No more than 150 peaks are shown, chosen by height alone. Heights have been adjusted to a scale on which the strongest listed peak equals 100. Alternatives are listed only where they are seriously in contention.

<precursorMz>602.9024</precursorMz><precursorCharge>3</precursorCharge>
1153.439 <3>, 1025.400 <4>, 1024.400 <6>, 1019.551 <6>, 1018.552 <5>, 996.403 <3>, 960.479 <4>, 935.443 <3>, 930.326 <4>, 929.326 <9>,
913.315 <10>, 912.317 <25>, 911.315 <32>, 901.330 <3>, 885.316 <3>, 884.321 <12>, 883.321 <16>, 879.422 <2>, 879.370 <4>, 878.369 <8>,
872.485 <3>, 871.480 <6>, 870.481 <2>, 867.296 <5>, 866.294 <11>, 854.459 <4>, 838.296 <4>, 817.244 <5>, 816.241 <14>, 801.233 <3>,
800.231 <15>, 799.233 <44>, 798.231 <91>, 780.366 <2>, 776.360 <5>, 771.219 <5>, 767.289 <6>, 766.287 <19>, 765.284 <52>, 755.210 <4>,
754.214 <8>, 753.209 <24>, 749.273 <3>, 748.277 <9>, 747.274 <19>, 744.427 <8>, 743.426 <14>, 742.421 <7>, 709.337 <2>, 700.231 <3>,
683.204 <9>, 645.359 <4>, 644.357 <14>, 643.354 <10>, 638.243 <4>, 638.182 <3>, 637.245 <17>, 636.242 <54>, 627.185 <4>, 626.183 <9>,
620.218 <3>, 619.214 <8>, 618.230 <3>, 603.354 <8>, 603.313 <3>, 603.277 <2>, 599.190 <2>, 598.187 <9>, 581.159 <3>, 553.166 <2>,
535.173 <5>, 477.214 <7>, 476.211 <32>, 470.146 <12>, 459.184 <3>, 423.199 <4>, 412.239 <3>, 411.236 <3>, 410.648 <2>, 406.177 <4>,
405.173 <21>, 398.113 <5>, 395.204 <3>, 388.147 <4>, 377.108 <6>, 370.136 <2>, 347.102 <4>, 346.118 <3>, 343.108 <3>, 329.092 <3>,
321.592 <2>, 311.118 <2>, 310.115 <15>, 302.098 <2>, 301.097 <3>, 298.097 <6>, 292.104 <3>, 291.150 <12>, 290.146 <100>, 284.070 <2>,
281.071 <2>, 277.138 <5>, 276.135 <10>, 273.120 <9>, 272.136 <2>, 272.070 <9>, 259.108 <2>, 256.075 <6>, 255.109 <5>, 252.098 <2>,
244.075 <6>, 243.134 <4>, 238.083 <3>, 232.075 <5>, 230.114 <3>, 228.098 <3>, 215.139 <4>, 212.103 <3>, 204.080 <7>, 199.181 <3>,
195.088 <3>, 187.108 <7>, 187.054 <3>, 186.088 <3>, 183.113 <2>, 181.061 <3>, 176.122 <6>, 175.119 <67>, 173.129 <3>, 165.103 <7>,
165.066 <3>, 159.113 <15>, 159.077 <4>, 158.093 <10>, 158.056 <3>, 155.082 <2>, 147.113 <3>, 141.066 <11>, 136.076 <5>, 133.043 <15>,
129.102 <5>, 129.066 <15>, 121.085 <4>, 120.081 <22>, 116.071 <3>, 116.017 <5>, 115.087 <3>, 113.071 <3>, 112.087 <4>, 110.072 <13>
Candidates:
- (cam)-EC(cam)C(cam)HGDLLEC(cam)ADDR (moderate, 80%)
- EC(cam)C(cam)H(cam)GDLLEC(cam)ADDR (very weak, 5%)
- E(cam)C(cam)C(cam)HGDLLEC(cam)ADDR (very weak, 5%)
The fragments leave the site open.
Neutral mass: 1805.685 Da
Peak annotations (top candidate): immonium H 110.072, immonium R-NH3 112.087, immonium C(cam) 133.043, y1-NH3 158.093, a1 159.077, y1 175.119, y1 M+1 176.122, HG internal 195.088, C(cam)A-CO internal 204.080, LE-CO internal 215.139, C(cam)A internal 232.075, LE internal 243.134, y2-H2O 272.136, y2-NH3 273.120, y2 290.146, y2 M+1 291.150, C(cam)H internal 298.097, ADD internal 302.098, y5-NH3(2+) 310.115, b2-H2O 329.092, b2 347.102, y3-NH3 388.147, y3 405.173, y3 M+1 406.177, HGDL internal 423.199, y4-NH3 459.184, C(cam)HGD internal 470.146, y4 476.211, y4 M+1 477.214, y5-H2O 618.230, y5-NH3 619.214, y5-NH3 M+1 620.218, b4-H2O 626.183, b4-H2O M+1 627.185, y5 636.242, y5 M+1 637.245, y5 M+2 638.243, b5-H2O 683.204, y6-H2O 747.274, y6-H2O M+1 748.277, y6 765.284, y6 M+1 766.287, y6 M+2 767.289, b6-H2O 798.231, b6-H2O M+1 799.233, b6-H2O M+2 800.231, b6-H2O M+3 801.233, b6 816.241, b6 M+1 817.244, y7 878.369, y7 M+1 879.370, a7 901.330, b7-H2O 911.315, b7-H2O M+1 912.317, b7-H2O M+2 913.315, b7 929.326, b7 M+1 930.326, b8-H2O 1024.400, b8-H2O M+1 1025.400, b9-H2O 1153.439

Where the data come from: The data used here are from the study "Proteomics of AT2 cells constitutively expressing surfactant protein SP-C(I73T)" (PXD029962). The sample was obtained from Mus musculus. Experimental condition: strain: C57BL/6J; material: isolated lung alveolar type 2 cells; genotype: Sftpc I73T knock-in with Emc3 deletion in AT2 cells (I73T/CreERT;Emc3 flox/flox). The proteins underwent trypsin digestion. Tandem mass spectra were obtained on Q Exactive HF by means of HCD fragmentation.